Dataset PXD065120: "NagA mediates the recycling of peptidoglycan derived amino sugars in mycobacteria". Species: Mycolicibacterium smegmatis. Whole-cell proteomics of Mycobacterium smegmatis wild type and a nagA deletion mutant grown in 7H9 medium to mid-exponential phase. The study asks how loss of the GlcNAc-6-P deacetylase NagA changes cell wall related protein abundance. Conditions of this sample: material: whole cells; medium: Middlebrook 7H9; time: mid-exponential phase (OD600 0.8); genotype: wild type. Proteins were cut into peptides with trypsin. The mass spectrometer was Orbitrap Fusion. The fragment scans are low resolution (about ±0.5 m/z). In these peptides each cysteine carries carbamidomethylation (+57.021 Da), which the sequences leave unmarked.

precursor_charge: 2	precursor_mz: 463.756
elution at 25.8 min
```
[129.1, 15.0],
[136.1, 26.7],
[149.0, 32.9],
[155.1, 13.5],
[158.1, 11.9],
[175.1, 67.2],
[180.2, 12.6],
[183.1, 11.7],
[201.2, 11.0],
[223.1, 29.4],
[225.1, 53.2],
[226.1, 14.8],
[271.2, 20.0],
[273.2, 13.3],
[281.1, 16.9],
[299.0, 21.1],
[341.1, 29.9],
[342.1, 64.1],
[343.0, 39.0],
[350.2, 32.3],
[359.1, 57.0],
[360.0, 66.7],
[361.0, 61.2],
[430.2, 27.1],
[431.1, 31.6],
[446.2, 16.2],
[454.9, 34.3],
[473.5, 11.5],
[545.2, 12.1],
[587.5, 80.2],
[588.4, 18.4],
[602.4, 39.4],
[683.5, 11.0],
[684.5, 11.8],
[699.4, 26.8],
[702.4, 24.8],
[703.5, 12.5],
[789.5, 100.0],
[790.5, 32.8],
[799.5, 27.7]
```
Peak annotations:
y1	175.1
y5	587.5
y6	702.4
y7	789.5
b2	225.1
y1-NH3	158.1
y2-NH3	271.2
parent-H2O 2+	454.9
y5 13C	588.4
y6 13C	703.5
y7 13C	790.5
Peptide candidates:
  HSDSLVLR	high
Elemental formula: C39H67N13O13
Share of listed intensity explained: 37%
Bond coverage: 4 of 7
Protein: amidase (MSMEI_2437, I7FBM2)
Observed mass: 925.497 Da
Stretches of unproven order: S4-L7